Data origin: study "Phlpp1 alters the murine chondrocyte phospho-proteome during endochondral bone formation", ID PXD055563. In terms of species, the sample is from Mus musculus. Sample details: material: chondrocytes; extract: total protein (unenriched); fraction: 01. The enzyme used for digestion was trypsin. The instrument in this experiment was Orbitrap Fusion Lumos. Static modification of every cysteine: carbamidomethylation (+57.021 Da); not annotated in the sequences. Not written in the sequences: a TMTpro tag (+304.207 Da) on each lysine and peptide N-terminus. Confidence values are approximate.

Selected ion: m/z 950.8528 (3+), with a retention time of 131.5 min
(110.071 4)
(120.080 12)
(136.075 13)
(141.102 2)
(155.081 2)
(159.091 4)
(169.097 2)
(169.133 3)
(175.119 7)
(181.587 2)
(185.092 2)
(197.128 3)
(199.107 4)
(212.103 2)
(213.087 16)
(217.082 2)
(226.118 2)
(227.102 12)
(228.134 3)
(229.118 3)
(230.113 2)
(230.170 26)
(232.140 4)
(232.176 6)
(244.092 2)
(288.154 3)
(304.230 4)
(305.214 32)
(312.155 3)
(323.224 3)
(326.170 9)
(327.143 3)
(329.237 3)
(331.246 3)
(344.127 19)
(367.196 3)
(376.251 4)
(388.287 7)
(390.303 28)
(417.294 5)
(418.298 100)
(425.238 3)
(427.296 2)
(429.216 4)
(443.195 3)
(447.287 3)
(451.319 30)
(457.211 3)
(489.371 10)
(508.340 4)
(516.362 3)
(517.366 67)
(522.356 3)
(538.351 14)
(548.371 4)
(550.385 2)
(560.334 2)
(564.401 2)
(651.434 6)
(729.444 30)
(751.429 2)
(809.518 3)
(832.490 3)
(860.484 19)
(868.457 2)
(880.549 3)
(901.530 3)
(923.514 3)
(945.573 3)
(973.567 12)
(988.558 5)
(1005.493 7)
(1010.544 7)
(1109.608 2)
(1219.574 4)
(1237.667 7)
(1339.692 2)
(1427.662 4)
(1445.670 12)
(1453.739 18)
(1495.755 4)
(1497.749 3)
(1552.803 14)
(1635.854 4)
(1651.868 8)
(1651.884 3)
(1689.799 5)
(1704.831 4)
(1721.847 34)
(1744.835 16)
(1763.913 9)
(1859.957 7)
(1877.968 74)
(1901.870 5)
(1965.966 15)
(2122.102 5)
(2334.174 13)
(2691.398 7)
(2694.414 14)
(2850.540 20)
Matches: {"LVPDMIPEVVSEQVSSYLSK and a sodium ion in place of a proton (+21.982 Da), position not fixed by the fragments": "strong, 90%"}
From protein: Cytosolic non-specific dipeptidase (Cndp2, Q9D1A2); Protein positions: 344-363; Organism: Mus musculus
Peak annotations:
imm(Y): 136.075
internal-VP-CO: 169.133
internal-PD-CO: 185.092
internal-VP: 197.128
internal-PE-CO: 199.107
internal-PD: 213.087
internal-PE: 227.102
internal-QV: 228.134
internal-EV: 229.118
tag ion: 305.214
internal-VPD: 312.155
internal-PEV: 326.170
internal-PDM: 344.127
a1: 390.303
b1: 418.298
internal-PEVV: 425.238
internal-VPDM: 443.195
y1: 451.319
internal-PDMI: 457.211
a2: 489.371
b2: 517.366
y2: 538.351
y3: 651.434
b4: 729.444
a5: 832.490
b5: 860.484
y5: 901.530
a6: 945.573
b6: 973.567
y6: 988.558
y10: 1453.739
y11: 1552.803
b12: 1635.854
y12: 1651.884
b13: 1763.913
y14-H2O: 1859.957
y14: 1877.968
y16: 2122.102
y18: 2334.174
p: 2850.540